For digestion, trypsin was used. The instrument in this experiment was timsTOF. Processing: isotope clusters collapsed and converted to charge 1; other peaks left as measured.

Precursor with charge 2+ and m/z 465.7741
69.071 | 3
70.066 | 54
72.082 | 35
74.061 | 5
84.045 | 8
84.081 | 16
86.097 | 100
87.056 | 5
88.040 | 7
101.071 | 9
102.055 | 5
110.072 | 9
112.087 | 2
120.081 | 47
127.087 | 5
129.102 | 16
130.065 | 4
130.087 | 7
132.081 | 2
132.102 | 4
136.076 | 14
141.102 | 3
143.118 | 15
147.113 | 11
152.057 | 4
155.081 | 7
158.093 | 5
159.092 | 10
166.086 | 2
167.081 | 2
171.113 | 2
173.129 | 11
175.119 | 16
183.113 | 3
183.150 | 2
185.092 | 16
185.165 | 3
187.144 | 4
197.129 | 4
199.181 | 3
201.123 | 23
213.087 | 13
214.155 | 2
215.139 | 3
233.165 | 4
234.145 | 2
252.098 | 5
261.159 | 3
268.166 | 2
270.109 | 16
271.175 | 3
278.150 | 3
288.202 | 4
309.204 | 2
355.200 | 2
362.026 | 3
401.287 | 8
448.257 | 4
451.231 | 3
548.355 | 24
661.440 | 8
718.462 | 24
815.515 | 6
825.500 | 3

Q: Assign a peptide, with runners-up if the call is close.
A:
  DPGLFLLR, 0.99

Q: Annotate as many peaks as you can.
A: {"immonium L/I": 86.097, "immonium P": 70.066, "immonium F": 120.081, "y6+": 718.462, "y4+": 548.355, "a2+": 185.092, "b3+": 270.109, "y1+": 175.119, "int. GL-CO": 143.118, "b2+": 213.087, "y3+": 401.287, "y5+": 661.440, "a1+": 88.040, "int. PG": 155.081, "y7+": 815.515, "int. PG-CO": 127.087, "y1-NH3+": 158.093, "b3-H2O+": 252.098, "y2+": 288.202, "int. LF-CO": 233.165, "y2-NH3+": 271.175, "int. LF": 261.159, "int. GL": 171.113, "int. PGL": 268.166, "immonium R-NH3": 112.087}

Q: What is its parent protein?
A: Mitogen-activated protein kinase kinase kinase 15 (Map3k15, A2AQW0), residues 1005 to 1012.

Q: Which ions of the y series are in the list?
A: y1, y2, y3, y4, y5, y6 and y7.

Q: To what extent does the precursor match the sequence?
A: Computed m/z 465.7740, giving +0.2 ppm error.